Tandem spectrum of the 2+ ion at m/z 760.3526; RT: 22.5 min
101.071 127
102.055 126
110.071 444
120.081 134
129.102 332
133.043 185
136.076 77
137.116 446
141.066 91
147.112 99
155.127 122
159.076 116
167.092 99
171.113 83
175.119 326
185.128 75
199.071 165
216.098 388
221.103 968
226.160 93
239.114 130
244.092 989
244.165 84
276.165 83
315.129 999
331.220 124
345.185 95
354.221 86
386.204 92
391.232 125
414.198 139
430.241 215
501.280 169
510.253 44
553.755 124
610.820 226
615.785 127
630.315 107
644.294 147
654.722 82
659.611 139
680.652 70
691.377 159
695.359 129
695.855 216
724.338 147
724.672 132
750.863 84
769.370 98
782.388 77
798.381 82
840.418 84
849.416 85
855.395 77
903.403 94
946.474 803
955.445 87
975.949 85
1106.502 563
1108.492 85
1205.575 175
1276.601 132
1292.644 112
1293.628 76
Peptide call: GE[+57.0215]AVC[+57.0215]PTC[+57.0215]NVVTR [45%] or [+57.0215]-GEAVC[+57.0215]PTC[+57.0215]NVVTR [30%]
Positional isomers that this scan does not fully resolve.
Precursor neutral mass: 1518.691 Da
Explained peaks for the first candidate:
315.129  b3
244.092  b2
946.474  y8
1106.502  y9
216.098  a2
175.119  y1
133.043  imm. C(cam)
1205.575  y10
414.198  b4
1276.601  y11
553.755  y9^2
386.204  a4
849.416  y7
276.165  y2

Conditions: Taxonomy: Homo sapiens. Recorded for this sample: strain: HEK293T; material: nuclear extract pull-down; extract: mononucleosome pull-down, in-gel digest; bait: H2AK119ub1 mononucleosome and unmodified H2A mononucleosome mixed. The enzyme used for digestion was trypsin. Instrument: Q Exactive (fragmentation by HCD).